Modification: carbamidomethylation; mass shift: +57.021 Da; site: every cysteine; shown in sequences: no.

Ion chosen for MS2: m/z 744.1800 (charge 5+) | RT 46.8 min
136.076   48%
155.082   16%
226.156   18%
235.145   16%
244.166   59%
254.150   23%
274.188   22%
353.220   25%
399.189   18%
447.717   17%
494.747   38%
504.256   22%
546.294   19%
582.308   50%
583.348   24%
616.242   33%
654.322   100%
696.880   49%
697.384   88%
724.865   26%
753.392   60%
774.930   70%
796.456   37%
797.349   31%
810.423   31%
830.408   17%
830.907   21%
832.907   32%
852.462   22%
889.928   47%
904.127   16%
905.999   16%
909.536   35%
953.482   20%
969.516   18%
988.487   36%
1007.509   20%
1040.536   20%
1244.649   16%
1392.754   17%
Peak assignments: 654.322: y6; 753.392: y7; 852.462: y8; 1040.536: y10; 1392.754: y14; 696.880: y14 2+; 969.516: y19 2+; 953.482: b7; 582.308: b9 2+; 724.865: b12 2+; 832.907: b14 2+; 889.928: b15 2+; 155.082: internal-PG; 254.150: internal-VPG; 353.220: internal-VPGV; 399.189: internal-VPDS; 546.294: internal-PSVYV; 616.242: internal-PGMSEN; 136.076: imm(Y); 697.384: y14 2+ M+1
Likeliest peptide: RRPHDYQPLPGMSENPSVYVPGVVSTVVPDSAHK as its M+1 isotope
Certainty: high
Chemical formula: C164H255N47O50S
Calculated mass: 3714.8577 Da
Backbone bonds with an ion: 10 of 33
Protein match: Splicing factor U2AF 65 kDa subunit (U2AF2, P26368)
Protein positions: 227-260
Neutral mass: 3715.864 Da (M+1 peak)

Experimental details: Organism: Homo sapiens. The technique used to fragment the peptides was HCD.